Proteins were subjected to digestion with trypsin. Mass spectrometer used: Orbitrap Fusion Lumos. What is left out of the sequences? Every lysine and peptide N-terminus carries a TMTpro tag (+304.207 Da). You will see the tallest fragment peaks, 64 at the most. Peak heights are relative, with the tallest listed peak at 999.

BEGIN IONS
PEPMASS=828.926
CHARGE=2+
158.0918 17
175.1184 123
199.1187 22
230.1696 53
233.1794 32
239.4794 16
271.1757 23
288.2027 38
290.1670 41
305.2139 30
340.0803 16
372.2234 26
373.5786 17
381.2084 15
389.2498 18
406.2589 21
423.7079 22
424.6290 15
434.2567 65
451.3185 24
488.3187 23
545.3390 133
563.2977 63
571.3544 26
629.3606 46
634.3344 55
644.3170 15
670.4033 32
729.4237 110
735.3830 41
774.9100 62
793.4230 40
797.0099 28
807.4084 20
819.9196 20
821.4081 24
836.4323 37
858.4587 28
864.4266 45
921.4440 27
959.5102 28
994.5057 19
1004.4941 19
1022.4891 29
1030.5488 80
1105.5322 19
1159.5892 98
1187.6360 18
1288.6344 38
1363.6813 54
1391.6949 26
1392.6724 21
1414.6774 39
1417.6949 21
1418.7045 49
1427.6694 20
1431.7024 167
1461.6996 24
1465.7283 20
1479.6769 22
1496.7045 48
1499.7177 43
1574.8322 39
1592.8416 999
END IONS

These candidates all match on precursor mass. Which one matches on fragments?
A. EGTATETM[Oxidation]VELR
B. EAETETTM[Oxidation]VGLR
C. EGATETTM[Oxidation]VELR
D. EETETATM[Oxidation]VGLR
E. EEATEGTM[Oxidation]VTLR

It's E: EEATEGTM[Oxidation]VTLR. How many b and y ions does each candidate match? 4 for A, 7 for B, 4 for C, 4 for D and 12 for E.

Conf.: very strong
Matched peaks: {"175.1184": "y(1)", "288.2027": "y(2)", "389.2498": "y(3)", "488.3187": "y(4)", "793.4230": "y(7)", "434.2567": "b(1)", "563.2977": "b(2)", "634.3344": "b(3)", "735.3830": "b(4)", "864.4266": "b(5)", "921.4440": "b(6)", "1022.4891": "b(7)", "158.0918": "y(1)-NH3", "271.1757": "y(2)-NH3", "372.2234": "y(3)-NH3", "571.3544": "y(5)-CH4SO", "729.4237": "y(7)-CH4SO", "959.5102": "y(9)-CH4SO", "1030.5488": "y(10)-CH4SO", "1159.5892": "y(11)-CH4SO", "1105.5322": "b(8)-CH4SO", "406.2589": "a(1)", "836.4323": "a(5)", "994.5057": "a(7)", "819.9196": "p-H2O 2+", "305.2139": "cleaved tag"}